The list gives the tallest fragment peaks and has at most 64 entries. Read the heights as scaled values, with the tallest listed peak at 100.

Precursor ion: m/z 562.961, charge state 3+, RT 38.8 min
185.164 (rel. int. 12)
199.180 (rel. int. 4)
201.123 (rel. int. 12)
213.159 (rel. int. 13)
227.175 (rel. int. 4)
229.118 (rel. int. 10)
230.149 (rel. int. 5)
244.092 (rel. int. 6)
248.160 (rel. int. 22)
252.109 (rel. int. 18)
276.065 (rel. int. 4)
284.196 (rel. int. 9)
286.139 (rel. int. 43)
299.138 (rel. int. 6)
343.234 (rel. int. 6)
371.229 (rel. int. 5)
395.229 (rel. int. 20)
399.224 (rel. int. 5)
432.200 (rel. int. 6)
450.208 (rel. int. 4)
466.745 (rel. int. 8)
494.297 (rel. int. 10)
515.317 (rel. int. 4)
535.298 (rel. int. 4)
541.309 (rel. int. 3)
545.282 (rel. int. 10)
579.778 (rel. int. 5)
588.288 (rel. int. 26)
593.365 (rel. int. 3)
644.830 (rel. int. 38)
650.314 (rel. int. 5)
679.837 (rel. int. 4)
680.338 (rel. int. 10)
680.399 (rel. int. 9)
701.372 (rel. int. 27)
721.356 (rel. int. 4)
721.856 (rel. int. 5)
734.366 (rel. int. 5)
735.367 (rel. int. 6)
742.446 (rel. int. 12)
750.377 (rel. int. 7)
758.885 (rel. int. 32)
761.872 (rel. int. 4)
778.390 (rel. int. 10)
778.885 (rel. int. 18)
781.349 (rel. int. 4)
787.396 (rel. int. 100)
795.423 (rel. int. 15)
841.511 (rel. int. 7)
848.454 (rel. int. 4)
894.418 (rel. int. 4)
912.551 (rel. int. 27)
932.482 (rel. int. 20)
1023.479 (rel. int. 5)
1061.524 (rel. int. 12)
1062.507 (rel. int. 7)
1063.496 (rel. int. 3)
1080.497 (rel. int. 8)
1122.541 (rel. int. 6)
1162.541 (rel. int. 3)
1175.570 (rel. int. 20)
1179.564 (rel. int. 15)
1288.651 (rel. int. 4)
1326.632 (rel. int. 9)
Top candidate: LGDLLNEHDSVVFTK 99%
Modified residues: none; Share of listed intensity explained: 65%; Cleavages seen: 13 of 14; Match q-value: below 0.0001; Protein match: P-type Na(+) transporter (CTHT_0030720, G0S451); Position in protein: 551-565; Organism: Chaetomium thermophilum; Measured neutral mass: 1685.861 Da; Stretches of unproven order: T14-K15
Annotation:
| m/z | ion |
|---|---|
| 248.160 | y2 |
| 395.229 | y3 |
| 494.297 | y4 |
| 593.365 | y5 |
| 680.399 | y6 |
| 795.423 | y7 |
| 932.482 | y8 |
| 466.745 | y8++ |
| 1061.524 | y9 |
| 1175.570 | y10 |
| 588.288 | y10++ |
| 1288.651 | y11 |
| 644.830 | y11++ |
| 701.372 | y12++ |
| 758.885 | y13++ |
| 787.396 | y14++ |
| 286.139 | b3 |
| 399.224 | b4 |
| 230.149 | y2-H2O |
| 579.778 | y10-NH3++ |
| 750.377 | y13-NH3++ |
| 778.885 | y14-NH3++ |
| 371.229 | a4 |
| 199.180 | LL-CO internal |
| 201.123 | DL-CO internal |
| 227.175 | LL internal |
| 229.118 | DL internal |
| 244.092 | NE internal |

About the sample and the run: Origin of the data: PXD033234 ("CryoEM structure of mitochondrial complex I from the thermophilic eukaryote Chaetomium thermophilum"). Biological source: Thermochaetoides thermophila. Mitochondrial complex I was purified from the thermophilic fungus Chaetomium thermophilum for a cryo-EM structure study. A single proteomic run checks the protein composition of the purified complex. Sample details: material: purified mitochondrial complex I. Digestion: trypsin. The instrument was Orbitrap Fusion Lumos, and the fragmentation method was HCD.